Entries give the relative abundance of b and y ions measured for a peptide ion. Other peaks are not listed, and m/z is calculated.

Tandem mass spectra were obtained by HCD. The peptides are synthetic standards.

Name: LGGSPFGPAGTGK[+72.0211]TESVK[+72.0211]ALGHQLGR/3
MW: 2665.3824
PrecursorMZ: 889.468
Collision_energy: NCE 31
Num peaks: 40
171.1128 62 b2
175.1190 100 y1
228.1343 88 b3
232.1404 56 y2
305.6746 7 y5++
315.1663 68 b4
334.1854 14 y6++
345.2245 10 y3
390.7274 13 y7++
426.2459 31 y8++
473.2831 25 y4
526.3040 49 y9++
559.2875 12 b6
575.8382 15 y10++
610.3420 33 y5
616.3090 43 b7
619.3542 7 y11++
667.3634 66 y6
683.8755 40 y12++
713.3617 40 b8
715.3515 20 b15++
734.3994 29 y13++
780.4475 16 y7
784.3988 2 b9
808.4017 30 b17++
834.4574 18 y14++
841.4203 11 b10
851.4846 84 y8
862.9681 9 y15++
908.4598 3 b18++
942.0027 7 y17++
977.5212 39 y18++
1026.0476 76 y19++
1051.6007 58 y9
1054.5583 83 y20++
1128.0925 62 y21++
1150.6691 4 y10
1176.6189 81 y22++
1237.7012 35 y11
1246.6426 4 b25++

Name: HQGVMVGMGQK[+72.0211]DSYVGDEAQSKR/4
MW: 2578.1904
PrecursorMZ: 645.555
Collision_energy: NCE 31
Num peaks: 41
175.1190 62 y1
240.1329 3 y6+++
266.1248 15 b2
277.1312 4 b5++
323.1462 8 b3
326.6654 8 b6++
359.6957 4 y6++
390.2459 13 y3
422.2146 34 b4
445.7200 10 y8++
449.2071 7 b9++
495.2542 8 y9++
518.3045 23 y4
553.2551 67 b5
561.6042 13 y14+++
576.7858 9 y10++
589.3416 34 y5
613.2944 6 b11++
620.3018 32 y11++
624.2915 46 y16+++
643.2986 5 y17+++
652.3235 24 b6
664.2926 32 b18+++
677.8153 98 y12++
709.3450 100 b7
714.3239 1 b13++
718.3842 34 y6
753.0244 2 y20+++
777.8734 58 y13++
840.3855 21 b8
841.9026 15 y14++
870.4134 38 y15++
890.4326 100 y8
935.9336 11 y16++
964.4443 24 y17++
989.5010 22 y9
1025.4656 21 b10
1152.5643 4 y10
1239.5964 2 y11
1354.6233 16 y12
1554.7394 3 y13

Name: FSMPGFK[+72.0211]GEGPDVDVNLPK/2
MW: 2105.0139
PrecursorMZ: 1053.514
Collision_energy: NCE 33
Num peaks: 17
147.1128 21 y1
235.1077 12 b2
244.1656 100 y2
357.2496 15 y3
471.2926 26 y4
570.3610 24 y5
685.3879 15 y6
784.4564 14 y7
870.9438 47 y16++
996.5360 12 y9
1053.5575 78 y10
1182.6001 11 y11
1239.6216 53 y12
1439.7377 21 y13
1586.8060 4 y14
1643.8275 6 y15
1740.8802 8 y16

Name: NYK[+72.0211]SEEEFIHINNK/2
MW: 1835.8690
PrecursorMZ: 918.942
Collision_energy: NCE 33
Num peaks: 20
147.1128 13 y1
261.1557 22 y2
278.1135 21 b2
375.1987 60 y3
478.2296 100 b3
488.2827 36 y4
565.2617 9 b4
625.3416 92 y5
680.3306 4 y11++
738.4257 23 y6
780.3887 9 y12++
823.3469 6 b6
885.4941 25 y7
1014.5367 17 y8
1143.5793 23 y9
1212.5419 5 b9
1272.6219 26 y10
1349.6008 4 b10
1359.6539 89 y11
1559.7700 30 y12

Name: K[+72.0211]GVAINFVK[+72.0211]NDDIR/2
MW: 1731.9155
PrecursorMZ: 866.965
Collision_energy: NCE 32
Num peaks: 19
175.1190 31 y1
258.1448 43 b2
288.2030 59 y2
357.2133 100 b3
403.2299 11 y3
428.2504 38 b4
451.2607 1 b8++
518.2569 4 y4
541.3344 6 b5
632.2998 11 y5
832.4159 14 y6
901.5142 2 b8
931.4843 12 y7
1078.5527 8 y8
1192.5957 20 y9
1305.6797 5 y10
1330.7002 1 b11
1376.7168 5 y11
1445.7271 1 b12

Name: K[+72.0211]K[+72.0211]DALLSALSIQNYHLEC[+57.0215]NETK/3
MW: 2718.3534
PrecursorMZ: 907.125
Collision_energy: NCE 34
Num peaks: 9
147.1128 96 y1
201.1234 55 b2++
248.1605 67 y2
401.2395 55 b2
491.2460 30 y4
516.2664 100 b3
587.3035 55 b4
700.3876 30 b5
813.4716 32 b6

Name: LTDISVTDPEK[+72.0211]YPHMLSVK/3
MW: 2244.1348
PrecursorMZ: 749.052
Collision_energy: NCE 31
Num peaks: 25
147.1128 32 y1
215.1390 35 b2
246.1812 12 y2
330.1660 93 b3
333.2133 11 y3
357.7020 1 y6++
446.2973 5 y4
577.3378 6 y5
629.3505 14 b6
700.8658 100 y11++
714.3967 5 y6
808.9031 45 y13++
811.4495 47 y7
858.4373 6 y14++
901.9533 16 y15++
958.4953 3 y16++
974.5128 26 y8
1066.5326 1 y18++
1174.6289 12 y9
1271.6366 2 b11
1303.6715 2 y10
1400.7242 37 y11
1515.7512 1 y12
1616.7988 3 y13
1802.8993 3 y15

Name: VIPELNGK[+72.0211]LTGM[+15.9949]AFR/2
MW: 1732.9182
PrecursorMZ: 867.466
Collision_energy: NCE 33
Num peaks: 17
175.1190 46 y1
213.1598 37 b2
322.1874 11 y2
393.2245 23 y3
439.2551 10 b4
506.2682 7 y8++
540.2599 8 y4
597.2814 44 y5
698.3290 78 y6
761.3901 100 y13++
811.4131 89 y7
1011.5292 23 y8
1068.5507 83 y9
1182.5936 92 y10
1295.6776 66 y11
1424.7202 21 y12
1521.7729 51 y13

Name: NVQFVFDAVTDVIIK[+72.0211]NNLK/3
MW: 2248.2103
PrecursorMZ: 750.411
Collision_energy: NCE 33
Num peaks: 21
147.1128 28 y1
214.1186 38 b2
260.1969 11 y2
342.1772 49 b3
374.2398 19 y3
488.2827 50 y4
489.2456 23 b4
588.3140 17 b5
688.3988 83 y5
735.3824 7 b6
801.4828 100 y6
850.4094 10 b7
914.5670 74 y7
921.4465 28 b8
1013.6354 18 y8
1020.5149 9 b9
1128.6624 28 y9
1229.7100 39 y10
1236.5895 8 b11
1328.7784 10 y11
1661.9109 7 y14

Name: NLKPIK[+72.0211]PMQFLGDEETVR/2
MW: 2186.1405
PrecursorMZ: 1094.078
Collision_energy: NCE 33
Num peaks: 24
175.1190 11 y1
228.1343 11 b2
274.1874 2 y2
356.2292 2 b3
375.2350 4 y3
453.2820 4 b4
504.2776 4 y4
566.3661 3 b5
633.3203 22 y5
711.3401 3 y12++
748.3472 1 y6
766.4822 6 b6
805.3687 8 y7
811.3981 5 y13++
916.4666 5 y15++
918.4527 6 y8
980.5140 13 y16++
1065.5211 7 y9
1193.5797 6 y10
1324.6201 8 y11
1421.6730 100 y12
1621.7891 15 y13
1734.8730 5 y14
1831.9259 67 y15